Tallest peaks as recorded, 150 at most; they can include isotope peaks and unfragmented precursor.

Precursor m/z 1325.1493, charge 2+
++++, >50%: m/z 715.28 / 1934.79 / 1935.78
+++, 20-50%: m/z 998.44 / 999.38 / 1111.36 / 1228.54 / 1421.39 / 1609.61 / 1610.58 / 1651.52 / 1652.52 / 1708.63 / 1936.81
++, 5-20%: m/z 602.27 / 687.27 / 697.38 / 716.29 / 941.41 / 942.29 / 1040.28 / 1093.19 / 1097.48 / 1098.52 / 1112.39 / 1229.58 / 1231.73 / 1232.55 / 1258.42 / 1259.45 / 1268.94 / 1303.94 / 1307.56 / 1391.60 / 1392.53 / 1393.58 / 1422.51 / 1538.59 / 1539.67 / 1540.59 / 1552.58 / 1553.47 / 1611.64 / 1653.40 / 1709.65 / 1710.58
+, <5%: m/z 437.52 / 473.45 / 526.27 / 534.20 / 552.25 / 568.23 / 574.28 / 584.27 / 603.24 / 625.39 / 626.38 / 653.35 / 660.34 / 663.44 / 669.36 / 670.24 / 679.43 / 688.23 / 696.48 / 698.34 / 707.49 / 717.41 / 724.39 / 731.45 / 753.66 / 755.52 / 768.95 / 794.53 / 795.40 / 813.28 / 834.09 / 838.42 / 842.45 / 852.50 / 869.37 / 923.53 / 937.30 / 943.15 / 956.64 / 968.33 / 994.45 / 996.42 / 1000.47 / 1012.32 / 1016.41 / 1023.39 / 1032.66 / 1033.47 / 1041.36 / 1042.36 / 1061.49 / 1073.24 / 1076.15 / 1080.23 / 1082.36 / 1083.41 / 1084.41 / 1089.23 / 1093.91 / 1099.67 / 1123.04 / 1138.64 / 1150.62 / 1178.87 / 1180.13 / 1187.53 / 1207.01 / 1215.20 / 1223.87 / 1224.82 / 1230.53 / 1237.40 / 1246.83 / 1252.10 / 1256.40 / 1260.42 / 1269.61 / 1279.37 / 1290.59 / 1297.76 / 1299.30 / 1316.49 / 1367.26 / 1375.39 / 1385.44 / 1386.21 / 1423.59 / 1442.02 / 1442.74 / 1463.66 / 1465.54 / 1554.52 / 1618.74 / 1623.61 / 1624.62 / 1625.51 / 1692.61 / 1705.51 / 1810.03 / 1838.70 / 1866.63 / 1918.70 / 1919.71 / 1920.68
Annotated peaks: 602.27 is y5; 603.24 is y5 iso1; 687.27 is a6 or y12-H2O^2+; 715.28 is b6; 716.29 is b6 iso1; 731.45 is y6; 941.41 is y8 or b8; 998.44 is y9; 999.38 is y9 iso1; 1012.32 is a9; 1040.28 is b9; 1041.36 is b9 iso1; 1083.41 is a10; 1093.19 is y19^2+ or b10-H2O; 1097.48 is y10; 1098.52 is y10 iso1; 1111.36 is b10; 1112.39 is b10 iso1; 1150.62 is y20^2+; 1228.54 is y11; 1229.58 is y11 iso1; 1232.55 is y21^2+; 1258.42 is b11; 1259.45 is b11 iso1; 1391.60 is y12; 1392.53 is y12 iso1; 1421.39 is b12; 1422.51 is b12 iso1; 1538.59 is y13; 1539.67 is y13 iso1; 1552.58 is b13; 1553.47 is b13 iso1; 1609.61 is y14; 1610.58 is y14 iso1; 1623.61 is a14; 1651.52 is b14; 1652.52 is b14 iso1; 1708.63 is b15 or y15; 1918.70 is b17; 1919.71 is b17 iso1; 1934.79 is y17; 1935.78 is y17 iso1
Proposed sequence: GEYDHLPEVAFYMVGPIEEVVQK
ID confidence: 0.99
Mods: none
Chemical formula: C122H181N27O37S
Intensity explained: 69%
Precursor neutral mass: 2648.284 Da
Order taken from the database: G1-E2, D4-L6, P7-V9, G15-I17, E19-K23

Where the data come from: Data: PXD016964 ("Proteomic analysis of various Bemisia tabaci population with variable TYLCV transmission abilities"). Sample species: Bemisia tabaci. The sample: material: whole adult insects; medium: cotton seedlings. Enzyme: trypsin. Acquisition was done on LTQ Orbitrap Velos. Fragment m/z values are accurate only to about 0.5.